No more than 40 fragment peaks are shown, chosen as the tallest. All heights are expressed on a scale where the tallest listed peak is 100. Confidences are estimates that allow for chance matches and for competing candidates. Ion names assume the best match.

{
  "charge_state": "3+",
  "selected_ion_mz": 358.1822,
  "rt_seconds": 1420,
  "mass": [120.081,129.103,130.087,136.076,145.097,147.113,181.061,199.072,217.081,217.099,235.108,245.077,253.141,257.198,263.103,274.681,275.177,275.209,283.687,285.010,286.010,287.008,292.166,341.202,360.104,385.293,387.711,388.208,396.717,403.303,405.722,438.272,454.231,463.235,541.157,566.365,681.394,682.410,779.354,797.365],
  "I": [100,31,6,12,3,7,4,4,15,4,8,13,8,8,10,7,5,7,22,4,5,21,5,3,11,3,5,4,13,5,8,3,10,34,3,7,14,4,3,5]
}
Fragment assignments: y1 147.113; y2 275.209; y3 403.303; y4 566.365; y4 2+ 283.687; y5 681.394; y5 2+ 341.202; y6 2+ 405.722; y7 2+ 463.235; b2 263.103; y1-H2O 129.103; y1-NH3 130.087; y2-H2O 257.198; y3-H2O 385.293; y4-NH3 2+ 275.177; y6-H2O 2+ 396.717; y7-H2O 2+ 454.231; a2 235.108; internal DE-CO 217.081; internal DE 245.077; internal YK 292.166; internal DED 360.104; imm. F 120.081; imm. Y 136.076
Proposed peptide: FDEDYKKK
Probability correct: 99%
Modifications: none; Elemental formula: C49H73N11O16; Calculated monoisotopic mass: 1071.5237 Da; Bonds covered: 7 of 7; Protein: Sulfotransferase 1C4 (SULT1C4, O75897); Protein's organism: Homo sapiens; Measured neutral mass: 1071.525 Da

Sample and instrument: The sample originates from Homo sapiens. The digest was prepared with trypsin. Note that fragmentation was by HCD.